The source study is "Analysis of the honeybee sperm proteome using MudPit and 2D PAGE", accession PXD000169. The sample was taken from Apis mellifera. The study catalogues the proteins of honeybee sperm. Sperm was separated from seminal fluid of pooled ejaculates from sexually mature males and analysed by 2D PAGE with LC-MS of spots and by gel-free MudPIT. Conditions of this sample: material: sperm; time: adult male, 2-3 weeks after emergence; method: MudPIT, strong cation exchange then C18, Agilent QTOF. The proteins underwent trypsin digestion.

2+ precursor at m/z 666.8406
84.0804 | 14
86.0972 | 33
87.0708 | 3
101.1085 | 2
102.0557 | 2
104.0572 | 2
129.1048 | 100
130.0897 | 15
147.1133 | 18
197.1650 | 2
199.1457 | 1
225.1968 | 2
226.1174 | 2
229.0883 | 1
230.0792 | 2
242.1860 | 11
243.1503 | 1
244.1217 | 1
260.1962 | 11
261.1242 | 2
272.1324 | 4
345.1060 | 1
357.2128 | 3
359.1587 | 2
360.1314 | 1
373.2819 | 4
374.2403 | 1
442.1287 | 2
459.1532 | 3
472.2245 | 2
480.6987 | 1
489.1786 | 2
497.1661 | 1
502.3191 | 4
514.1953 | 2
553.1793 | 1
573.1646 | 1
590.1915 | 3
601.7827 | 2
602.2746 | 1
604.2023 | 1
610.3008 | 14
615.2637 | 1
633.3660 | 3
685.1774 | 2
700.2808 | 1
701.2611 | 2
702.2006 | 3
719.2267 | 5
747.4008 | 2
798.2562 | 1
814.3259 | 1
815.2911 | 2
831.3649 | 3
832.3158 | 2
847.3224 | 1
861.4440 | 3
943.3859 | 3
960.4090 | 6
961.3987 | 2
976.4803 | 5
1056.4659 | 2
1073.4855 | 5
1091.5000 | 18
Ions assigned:
- y(1) +K, 147.1133
- y(2) +I, 260.1962
- y(3) +I, 373.2819
- y(4) +E, 502.3191
- y(5) +M, 633.3660
- y(6) +N, 747.4008
- y(7) +N, 861.4440
- y(8) +D, 976.4803
- y(9) +D, 1091.5000
- y(10)(2+) +K, 610.3008
- b(2) +LK, 242.1860
- b(3) +D, 357.2128
- b(4) +D, 472.2245
- b(7) +NNM, 831.3649
- b(8) +E, 960.4090
- b(8)(2+), 480.6987
- b(9) +I, 1073.4855
- y(1)-18, 129.1048
- y(1)-17, 130.0897
- y(10)-17(2+), 601.7827
- b(7)-17, 814.3259
- b(8)-17, 943.3859
- b(9)-17, 1056.4659
- int(NN), 229.0883
- int(DN), 230.0792
- int(DDN), 345.1060
- int(KDD), 359.1587
- int(NNM), 360.1314
- int(DDNN), 459.1532
- int(NNME), 489.1786
- Imm-K-17, 84.0804
- Imm-L/I, 86.0972
- Imm-K, 101.1085
- Imm-E, 102.0557
- y(10)-17(2+)+i, 602.2746
- b(8)+i, 961.3987
Putative peptide: LKDDNNMEIIK
Est. probability: 99%
Elemental formula: C56H97N15O20S; Cleavages seen: 10 of 10; Protein: Multiple inositol polyphosphate phosphatase 1 (100578307, A0A7M7G9X0); Position in protein: 84-94; Neutral mass: 1331.667 Da